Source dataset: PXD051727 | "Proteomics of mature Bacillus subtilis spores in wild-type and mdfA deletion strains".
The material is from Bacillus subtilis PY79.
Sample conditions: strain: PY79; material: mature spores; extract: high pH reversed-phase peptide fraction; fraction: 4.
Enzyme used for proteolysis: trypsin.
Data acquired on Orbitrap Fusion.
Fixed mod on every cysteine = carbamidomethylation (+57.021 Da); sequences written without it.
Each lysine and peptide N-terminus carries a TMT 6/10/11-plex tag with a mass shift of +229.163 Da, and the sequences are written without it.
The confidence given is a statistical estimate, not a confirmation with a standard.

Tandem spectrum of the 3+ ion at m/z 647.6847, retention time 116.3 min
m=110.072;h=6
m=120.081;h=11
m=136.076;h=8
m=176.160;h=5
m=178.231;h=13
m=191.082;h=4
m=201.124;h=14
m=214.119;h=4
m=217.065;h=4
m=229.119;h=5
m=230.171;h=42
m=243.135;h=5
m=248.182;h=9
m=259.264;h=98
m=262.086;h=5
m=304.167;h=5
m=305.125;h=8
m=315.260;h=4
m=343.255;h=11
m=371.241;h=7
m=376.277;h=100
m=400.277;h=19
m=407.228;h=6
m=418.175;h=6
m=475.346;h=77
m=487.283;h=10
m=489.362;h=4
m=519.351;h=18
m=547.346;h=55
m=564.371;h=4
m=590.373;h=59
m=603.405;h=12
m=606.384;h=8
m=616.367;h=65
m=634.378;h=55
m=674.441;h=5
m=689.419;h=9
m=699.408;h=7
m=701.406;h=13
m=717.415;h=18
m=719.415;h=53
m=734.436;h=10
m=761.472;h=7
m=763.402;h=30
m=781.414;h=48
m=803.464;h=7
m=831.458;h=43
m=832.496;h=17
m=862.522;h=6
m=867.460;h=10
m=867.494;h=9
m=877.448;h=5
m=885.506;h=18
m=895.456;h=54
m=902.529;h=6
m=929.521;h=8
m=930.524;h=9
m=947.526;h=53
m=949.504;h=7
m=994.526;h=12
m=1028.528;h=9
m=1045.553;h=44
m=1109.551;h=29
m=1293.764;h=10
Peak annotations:
y1 +K 376.277
y2 +V 475.346
y3 +D 590.373
y4 +E 719.415
y5 +L 832.496
y6 +D 947.526
b1 +L 343.255
b2 +G 400.277
b3 +F 547.346
b4 +S 634.378
b5 +M[Oxidation] 781.414
b6 +N 895.456
b7 +V 994.526
b8 +D 1109.551
y4-H2O 701.406
y6-H2O 929.521
b4-H2O 616.367
b5-CH4SO 717.415
b5-H2O 763.402
b6-CH4SO 831.458
b6-H2O 877.448
b7-CH4SO 930.524
b8-CH4SO 1045.553
a1 315.260
a3 519.351
a4 606.384
a6 867.460
int. DL-CO 201.124
int. NV 214.119
int. DL 229.119
int. LE 243.135
int. M[Oxidation]N 262.086
imm(F) 120.081
intact tag 230.171
Rank 1: LGFSM[Oxidation]NVDLEDVK (prob. 99%)
Elemental formula: C80[13C]8H143N17[15N]2O27S
Precursor error: -0.4 ppm
Share of listed intensity explained: 76%
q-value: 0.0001
Source protein: Homoserine dehydrogenase (hom, P19582)
Position in protein: 212-224
Order not shown by the fragments: none